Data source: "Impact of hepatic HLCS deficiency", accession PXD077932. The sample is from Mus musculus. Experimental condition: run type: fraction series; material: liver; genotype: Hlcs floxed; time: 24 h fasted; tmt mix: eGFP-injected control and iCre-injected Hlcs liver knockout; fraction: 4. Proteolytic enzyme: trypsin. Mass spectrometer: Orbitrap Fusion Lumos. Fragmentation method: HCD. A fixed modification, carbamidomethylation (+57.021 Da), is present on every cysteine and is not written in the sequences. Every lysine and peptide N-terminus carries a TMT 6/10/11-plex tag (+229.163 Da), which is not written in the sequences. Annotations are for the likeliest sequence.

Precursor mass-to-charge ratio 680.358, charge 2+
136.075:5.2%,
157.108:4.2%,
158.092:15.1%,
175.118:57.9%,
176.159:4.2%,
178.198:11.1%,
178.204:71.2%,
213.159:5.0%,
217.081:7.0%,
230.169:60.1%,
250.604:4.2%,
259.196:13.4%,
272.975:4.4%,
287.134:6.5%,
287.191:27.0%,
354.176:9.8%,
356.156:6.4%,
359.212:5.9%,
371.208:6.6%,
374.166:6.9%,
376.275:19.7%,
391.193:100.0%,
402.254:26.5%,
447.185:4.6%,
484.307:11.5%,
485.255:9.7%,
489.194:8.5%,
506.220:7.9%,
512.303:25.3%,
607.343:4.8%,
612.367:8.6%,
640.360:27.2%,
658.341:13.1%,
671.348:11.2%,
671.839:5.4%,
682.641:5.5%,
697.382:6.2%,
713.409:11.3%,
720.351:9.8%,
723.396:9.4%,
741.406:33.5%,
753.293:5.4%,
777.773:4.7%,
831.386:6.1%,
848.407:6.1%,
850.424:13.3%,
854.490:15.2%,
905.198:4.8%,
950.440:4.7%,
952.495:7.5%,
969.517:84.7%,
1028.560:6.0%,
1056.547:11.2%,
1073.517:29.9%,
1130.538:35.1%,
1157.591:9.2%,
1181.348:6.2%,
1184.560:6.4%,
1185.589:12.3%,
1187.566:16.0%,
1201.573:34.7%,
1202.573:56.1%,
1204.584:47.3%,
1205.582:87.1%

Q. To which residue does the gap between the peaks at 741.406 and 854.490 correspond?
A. Measured gap 113.084 versus residue mass 113.084: a match to leucine or isoleucine (L/I).

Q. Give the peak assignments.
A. 391.193 y(3), 969.517 b(7), 230.169 intact tag, 175.118 y(1), 741.406 b(5), 1073.517 y(9), 640.360 b(4), 287.191 b(1), 512.303 b(3), 854.490 b(6), 158.092 y(1)-NH3, 259.196 a(1), 1185.589 b(9), 484.307 a(3), 713.409 a(5), 671.348 p-H2O^2+, 1056.547 b(8), 720.351 y(6), 354.176 int(PQQ), 723.396 b(5)-H2O, 1157.591 a(9), 612.367 a(4), 489.194 y(4)-NH3, 506.220 y(4), 952.495 b(7)-NH3, 217.081 int(SE), 374.166 y(3)-NH3, 287.134 y(2)-NH3, 831.386 y(7)-NH3, 848.407 y(7), 1028.560 a(8), 671.839 p-NH3^2+, 157.108 y(1)-H2O

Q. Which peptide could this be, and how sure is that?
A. GPQQTLDSER (very high)

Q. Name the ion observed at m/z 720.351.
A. Ion y(6) is the peak at m/z 720.351: the last 6 residues (TLDSER), charge 1+.

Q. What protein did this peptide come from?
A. Kinase (Itpkb, B2RXC2), residues 427 to 436.

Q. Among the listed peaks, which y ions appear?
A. y1, y3, y4, y6, y7 and y9.

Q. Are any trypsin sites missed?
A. It has none.